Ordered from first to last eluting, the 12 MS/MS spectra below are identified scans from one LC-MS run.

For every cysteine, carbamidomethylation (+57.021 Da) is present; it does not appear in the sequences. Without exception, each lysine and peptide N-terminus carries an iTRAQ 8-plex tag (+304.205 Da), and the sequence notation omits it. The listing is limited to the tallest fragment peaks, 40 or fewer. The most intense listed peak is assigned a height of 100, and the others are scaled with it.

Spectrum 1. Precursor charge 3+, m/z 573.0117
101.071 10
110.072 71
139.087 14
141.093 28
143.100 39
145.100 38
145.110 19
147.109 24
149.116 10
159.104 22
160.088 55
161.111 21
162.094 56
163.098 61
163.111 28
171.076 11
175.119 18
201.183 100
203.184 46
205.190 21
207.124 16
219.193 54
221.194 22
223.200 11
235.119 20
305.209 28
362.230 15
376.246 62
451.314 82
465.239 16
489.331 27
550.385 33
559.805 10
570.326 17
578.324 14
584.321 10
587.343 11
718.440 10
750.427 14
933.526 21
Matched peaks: immonium Q = 101.071; immonium H = 110.072; cleaved tag = 305.209; b1 = 376.246; y1 = 451.314; b2 = 489.331; y2 = 550.385; b9++ = 584.321; b4 = 718.440; b7 = 933.526
Top candidate: ALTQTGGPHVK (confidence 99%)
Elemental formula: C62[13C]14H129N21[15N]2O21
Theoretical neutral mass: 1716.0144 Da
Share of listed intensity explained: 30%
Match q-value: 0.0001
Organism: Homo sapiens

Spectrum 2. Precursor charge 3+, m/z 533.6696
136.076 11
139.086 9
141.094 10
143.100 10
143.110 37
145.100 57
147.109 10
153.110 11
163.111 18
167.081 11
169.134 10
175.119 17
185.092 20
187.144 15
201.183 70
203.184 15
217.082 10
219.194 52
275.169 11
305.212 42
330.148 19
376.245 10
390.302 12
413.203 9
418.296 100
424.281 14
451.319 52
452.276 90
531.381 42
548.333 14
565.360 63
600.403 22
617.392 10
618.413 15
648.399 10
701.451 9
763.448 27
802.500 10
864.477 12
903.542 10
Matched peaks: cleaved tag = 305.212; a1 = 390.302; b1 = 418.296; y1 = 451.319; b2 = 531.381; y2-NH3 = 548.333; y2 = 565.360; b3-H2O = 600.403; b3 = 618.413; b4-H2O = 701.451; b5-H2O = 802.500; b6-H2O = 903.542
Top candidate: IISTTTLNK (confidence 99%)
Elemental formula: C57[13C]14H127N17[15N]2O21
Theoretical neutral mass: 1597.9864 Da
Share of listed intensity explained: 39%
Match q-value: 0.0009
Organism: Homo sapiens

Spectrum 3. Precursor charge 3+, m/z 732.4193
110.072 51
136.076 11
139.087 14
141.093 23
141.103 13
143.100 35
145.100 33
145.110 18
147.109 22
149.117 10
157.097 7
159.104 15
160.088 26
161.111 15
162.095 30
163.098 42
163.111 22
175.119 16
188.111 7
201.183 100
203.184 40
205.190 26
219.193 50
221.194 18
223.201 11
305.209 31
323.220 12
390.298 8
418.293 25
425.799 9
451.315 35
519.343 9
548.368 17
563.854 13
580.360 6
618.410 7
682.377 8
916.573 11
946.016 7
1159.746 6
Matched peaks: cleaved tag = 305.209; a1 = 390.298; b1 = 418.293; b2++ = 425.799; y1 = 451.315; b4++ = 563.854; y2 = 580.360
Top candidate: LKFEMTEQEK (confidence 90%)
Elemental formula: C77[13C]21H163N22[15N]3O28S
Theoretical neutral mass: 2194.2436 Da
Share of listed intensity explained: 15%
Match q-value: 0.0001
Organism: Homo sapiens

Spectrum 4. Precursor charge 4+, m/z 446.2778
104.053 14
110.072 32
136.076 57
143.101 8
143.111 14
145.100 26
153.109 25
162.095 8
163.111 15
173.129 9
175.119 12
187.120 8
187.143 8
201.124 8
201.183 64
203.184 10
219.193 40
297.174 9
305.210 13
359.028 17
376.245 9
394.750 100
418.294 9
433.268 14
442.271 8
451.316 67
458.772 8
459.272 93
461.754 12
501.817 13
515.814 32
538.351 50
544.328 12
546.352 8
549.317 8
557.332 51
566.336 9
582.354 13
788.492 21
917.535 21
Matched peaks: int(LS-CO) = 173.129; int(LS) = 201.124; cleaved tag = 305.210; b4++ = 394.750; y1 = 451.316; b5++ = 459.272; b6++ = 515.814; y2 = 538.351; b7-H2O++ = 557.332; b7++ = 566.336; b4 = 788.492; b5 = 917.535
Top candidate: RVLDELTLSK (confidence 99%)
Elemental formula: C65[13C]14H140N20[15N]2O23
Theoretical neutral mass: 1781.0872 Da
Share of listed intensity explained: 50%
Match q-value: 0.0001
Organism: Homo sapiens

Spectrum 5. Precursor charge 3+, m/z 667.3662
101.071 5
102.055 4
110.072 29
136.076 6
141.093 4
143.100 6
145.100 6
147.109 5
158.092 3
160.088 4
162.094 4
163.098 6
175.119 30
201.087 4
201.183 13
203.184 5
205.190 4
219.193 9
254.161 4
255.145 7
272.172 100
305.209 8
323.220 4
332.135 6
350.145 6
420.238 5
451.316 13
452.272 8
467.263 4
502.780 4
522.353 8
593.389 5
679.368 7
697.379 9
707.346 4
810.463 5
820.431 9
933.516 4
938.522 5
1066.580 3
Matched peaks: immonium Q = 101.071; immonium H = 110.072; y1-NH3 = 158.092; y1 = 175.119; y2-H2O = 254.161; y2-NH3 = 255.145; y2 = 272.172; int(HPD) = 350.145; b4-H2O = 679.368; b4 = 697.379; b5 = 810.463; b6 = 938.522; b7 = 1066.580
Top candidate: FTGSLQQLTVHPDPR (confidence 90%)
Elemental formula: C82[13C]7H142N25[15N]O26
Theoretical neutral mass: 1999.0794 Da
Share of listed intensity explained: 57%
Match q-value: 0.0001
Organism: Homo sapiens
Probably mixed in: AEDSLLAAEEAAAK (3+), giving y1 = 451.316; y2 = 522.353; y3 = 593.389; b4 = 707.346; b5 = 820.431; b6 = 933.516

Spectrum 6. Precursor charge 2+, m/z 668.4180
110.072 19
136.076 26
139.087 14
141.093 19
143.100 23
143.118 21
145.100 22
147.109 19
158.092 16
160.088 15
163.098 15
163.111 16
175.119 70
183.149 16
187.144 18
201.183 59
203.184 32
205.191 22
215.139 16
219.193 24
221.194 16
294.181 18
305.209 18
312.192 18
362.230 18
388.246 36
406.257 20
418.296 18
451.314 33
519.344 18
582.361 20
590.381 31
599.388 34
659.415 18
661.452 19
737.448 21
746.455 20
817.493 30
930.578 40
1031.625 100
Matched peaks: y1-NH3 = 158.092; y1 = 175.119; int(PLT-H2O) = 294.181; int(PLT) = 312.192; b1 = 406.257; b2 = 519.344; y5-NH3 = 582.361; b3 = 590.381; y5 = 599.388; parent-H2O++ = 659.415; b4 = 737.448; y6 = 746.455; y7 = 817.493; y8 = 930.578
Top candidate: TLAFPLTIR (confidence 99%)
Elemental formula: C56[13C]7H106N15[15N]O15
Theoretical neutral mass: 1334.8229 Da
Share of listed intensity explained: 36%
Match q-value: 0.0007
Organism: Homo sapiens

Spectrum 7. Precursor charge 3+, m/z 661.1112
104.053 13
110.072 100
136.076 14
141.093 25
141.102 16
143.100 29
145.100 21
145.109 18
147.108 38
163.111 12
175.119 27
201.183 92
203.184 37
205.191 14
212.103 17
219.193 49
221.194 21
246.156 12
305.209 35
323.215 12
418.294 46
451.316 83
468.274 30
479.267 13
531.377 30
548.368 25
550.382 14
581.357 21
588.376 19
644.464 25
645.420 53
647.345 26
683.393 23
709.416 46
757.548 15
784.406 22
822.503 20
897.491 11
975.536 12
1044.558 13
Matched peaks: cleaved tag = 305.209; y3++ = 323.215; b1 = 418.294; y1 = 451.316; b2 = 531.377; y2 = 548.368; b3 = 644.464; y3 = 645.420; b4 = 757.548
Top candidate: ILLLFKPPK (confidence 99%)
Elemental formula: C76[13C]21H165N20[15N]3O19
Theoretical neutral mass: 1980.3268 Da
Share of listed intensity explained: 28%
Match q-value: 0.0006
Organism: Homo sapiens

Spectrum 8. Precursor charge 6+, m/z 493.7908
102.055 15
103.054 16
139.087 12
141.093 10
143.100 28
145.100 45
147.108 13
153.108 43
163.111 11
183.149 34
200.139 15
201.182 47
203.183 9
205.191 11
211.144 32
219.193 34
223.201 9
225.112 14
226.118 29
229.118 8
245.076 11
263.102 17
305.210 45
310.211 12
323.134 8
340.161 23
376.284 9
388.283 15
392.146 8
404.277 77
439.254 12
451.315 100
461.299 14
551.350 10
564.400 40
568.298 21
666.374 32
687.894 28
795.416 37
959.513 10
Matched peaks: immonium E = 102.055; cleaved tag = 305.210; int(PLV) = 310.211; int(PQN) = 340.161; a1 = 376.284; int(FDE) = 392.146; b1 = 404.277; int(PLVE) = 439.254; y1 = 451.315; b2 = 551.350; y2 = 564.400; int(PLVEE) = 568.298; b3 = 666.374; b6++ = 687.894; b4 = 795.416
Top candidate: VFDEFKPLVEEPQNLIK (confidence 90%)
Elemental formula: C117[13C]21H221N30[15N]3O37
Theoretical neutral mass: 2956.7042 Da
Share of listed intensity explained: 49%
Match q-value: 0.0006
Organism: Homo sapiens

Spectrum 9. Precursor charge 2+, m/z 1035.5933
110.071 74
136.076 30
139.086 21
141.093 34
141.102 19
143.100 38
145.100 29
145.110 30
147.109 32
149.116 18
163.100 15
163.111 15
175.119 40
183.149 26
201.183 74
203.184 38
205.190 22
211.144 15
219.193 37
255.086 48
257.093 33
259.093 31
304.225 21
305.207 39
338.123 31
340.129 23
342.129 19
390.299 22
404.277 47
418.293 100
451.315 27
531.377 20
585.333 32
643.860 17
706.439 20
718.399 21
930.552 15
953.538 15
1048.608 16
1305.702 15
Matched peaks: immonium H = 110.071; y1 = 175.119; b1 = 404.277; y5 = 585.333; y11 = 1305.702
Top candidate: VTFLGLQHWVPELAR (confidence 90%)
Elemental formula: C91[13C]7H152N25[15N]O23
Theoretical neutral mass: 2069.1729 Da
Share of listed intensity explained: 17%
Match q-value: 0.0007
Organism: Homo sapiens

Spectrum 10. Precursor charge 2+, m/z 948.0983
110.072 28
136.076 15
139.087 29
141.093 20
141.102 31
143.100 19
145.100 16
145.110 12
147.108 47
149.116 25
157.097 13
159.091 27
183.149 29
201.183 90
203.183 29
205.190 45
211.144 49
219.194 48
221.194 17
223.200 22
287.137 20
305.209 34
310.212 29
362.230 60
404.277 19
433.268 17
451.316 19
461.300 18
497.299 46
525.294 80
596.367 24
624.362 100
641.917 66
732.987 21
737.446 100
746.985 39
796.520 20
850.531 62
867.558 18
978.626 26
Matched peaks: immonium Y = 136.076; immonium W = 159.091; int(PL-CO) = 183.149; int(PL) = 211.144; cleaved tag = 305.209; int(PLV) = 310.212; b1 = 362.230; a2 = 497.299; b2 = 525.294; a3 = 596.367; b3 = 624.362; b6++ = 641.917; b4 = 737.446; b8++ = 746.985; b9++ = 796.520; b5 = 850.531
Top candidate: GYVIIKPLVWV (confidence 99%)
Elemental formula: C80[13C]14H151N19[15N]2O19
Theoretical neutral mass: 1894.1906 Da
Share of listed intensity explained: 55%
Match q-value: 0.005
Organism: Homo sapiens

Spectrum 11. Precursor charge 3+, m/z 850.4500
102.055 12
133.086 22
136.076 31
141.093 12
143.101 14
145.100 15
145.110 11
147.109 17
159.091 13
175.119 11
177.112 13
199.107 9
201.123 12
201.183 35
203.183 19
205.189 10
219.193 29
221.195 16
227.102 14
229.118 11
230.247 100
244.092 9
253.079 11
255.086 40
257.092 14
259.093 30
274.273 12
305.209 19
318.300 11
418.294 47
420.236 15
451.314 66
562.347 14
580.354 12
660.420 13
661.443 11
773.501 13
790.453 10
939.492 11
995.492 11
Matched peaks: immonium E = 102.055; cleaved tag = 305.209; b1 = 418.294; y1 = 451.314; b3 = 660.420; b4 = 773.501; y5 = 939.492
Top candidate: LLELFTDLSCNPEMMK (confidence 90%)
Elemental formula: C98[13C]14H185N25[15N]2O33S3
Theoretical neutral mass: 2548.3201 Da
Share of listed intensity explained: 23%
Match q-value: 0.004
Organism: Homo sapiens

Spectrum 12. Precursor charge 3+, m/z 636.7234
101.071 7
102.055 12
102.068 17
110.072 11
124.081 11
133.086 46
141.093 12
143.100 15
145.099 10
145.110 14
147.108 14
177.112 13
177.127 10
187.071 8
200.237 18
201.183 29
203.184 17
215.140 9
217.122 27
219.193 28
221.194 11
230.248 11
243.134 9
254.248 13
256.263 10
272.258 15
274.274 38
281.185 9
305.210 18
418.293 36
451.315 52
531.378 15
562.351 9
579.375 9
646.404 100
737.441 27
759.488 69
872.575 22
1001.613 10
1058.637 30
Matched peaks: immonium Q = 101.071; immonium E = 102.055; int(EG) = 187.071; int(LT) = 215.140; int(LE) = 243.134; cleaved tag = 305.210; b1 = 418.293; y1 = 451.315; b2 = 531.378; y2-NH3 = 562.351; y2 = 579.375; b3 = 646.404; y4 = 737.441; b4 = 759.488; b5 = 872.575; b6 = 1001.613; b7 = 1058.637
Top candidate: LLDLLEGLTGQK (confidence 99%)
Elemental formula: C72[13C]14H150N20[15N]2O25
Theoretical neutral mass: 1907.1553 Da
Share of listed intensity explained: 53%
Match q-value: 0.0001
Organism: Homo sapiens

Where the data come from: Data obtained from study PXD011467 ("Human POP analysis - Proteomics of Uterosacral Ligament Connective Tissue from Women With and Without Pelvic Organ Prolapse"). This one is from Homo sapiens. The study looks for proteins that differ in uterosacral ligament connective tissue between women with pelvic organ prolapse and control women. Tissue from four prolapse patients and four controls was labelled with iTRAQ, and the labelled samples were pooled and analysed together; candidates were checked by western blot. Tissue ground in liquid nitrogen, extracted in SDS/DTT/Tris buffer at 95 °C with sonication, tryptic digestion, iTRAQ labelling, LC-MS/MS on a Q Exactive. Experimental condition: material: uterosacral ligament connective tissue. The proteins underwent trypsin digestion. The peptides were measured on Q Exactive.